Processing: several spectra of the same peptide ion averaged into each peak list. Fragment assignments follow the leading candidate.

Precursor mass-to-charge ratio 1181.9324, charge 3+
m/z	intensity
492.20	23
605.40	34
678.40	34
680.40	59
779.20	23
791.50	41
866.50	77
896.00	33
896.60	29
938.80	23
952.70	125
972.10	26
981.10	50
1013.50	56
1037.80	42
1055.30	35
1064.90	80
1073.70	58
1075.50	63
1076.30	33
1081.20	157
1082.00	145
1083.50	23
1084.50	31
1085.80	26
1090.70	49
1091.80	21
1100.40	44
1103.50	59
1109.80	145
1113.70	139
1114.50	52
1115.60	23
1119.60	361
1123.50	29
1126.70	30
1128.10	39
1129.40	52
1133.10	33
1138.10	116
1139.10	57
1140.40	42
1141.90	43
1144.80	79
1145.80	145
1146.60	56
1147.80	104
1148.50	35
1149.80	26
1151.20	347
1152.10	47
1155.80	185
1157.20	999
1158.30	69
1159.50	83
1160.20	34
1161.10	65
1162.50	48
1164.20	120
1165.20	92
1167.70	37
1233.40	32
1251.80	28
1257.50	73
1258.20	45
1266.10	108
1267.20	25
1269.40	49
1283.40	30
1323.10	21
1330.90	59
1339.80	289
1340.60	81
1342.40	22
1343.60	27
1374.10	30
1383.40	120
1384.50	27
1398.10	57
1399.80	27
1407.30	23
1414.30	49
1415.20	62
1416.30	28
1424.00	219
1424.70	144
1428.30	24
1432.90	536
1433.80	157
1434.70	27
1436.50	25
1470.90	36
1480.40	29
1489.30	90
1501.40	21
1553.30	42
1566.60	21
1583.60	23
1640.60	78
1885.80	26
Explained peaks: 680.40 (y6), 866.50 (y8 +SV), 1013.50 (y9 +F), 1084.50 (y10 +A), 896.00 (b18++), 952.70 (b19++ +I), 981.10 (b20++ +G), 1073.70 (b22++ +NA), 1138.10 (b23++ +E), 1266.10 (b26++ +ANA), 1339.80 (b27++ +F), 1383.40 (b28++ +S), 1489.30 (b30++ +VL), 1553.30 (b31++ +Q), 1119.60 (b33+++ +HL), 1157.20 (b34+++ +L), 1151.20 (b34-H2O+++), 1432.90 (b29++ or b14)
Sequences that fit: {"EQNGDNLVHAAIVAESAAIGNAEANAFSVLQHLLG": "99%"}
Modified residues: none; Calculated mass: 3542.7754 Da; Intensity explained: 43%; Bond coverage: 14 of 34; Species: Rattus norvegicus; Order taken from the database: E1-A18, N21-A22, A24-N25, H32-L33

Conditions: The sample originates from Rattus norvegicus. The spectra were recorded with CID fragmentation. Fragments were measured at unit resolution, so match them within 0.5 m/z.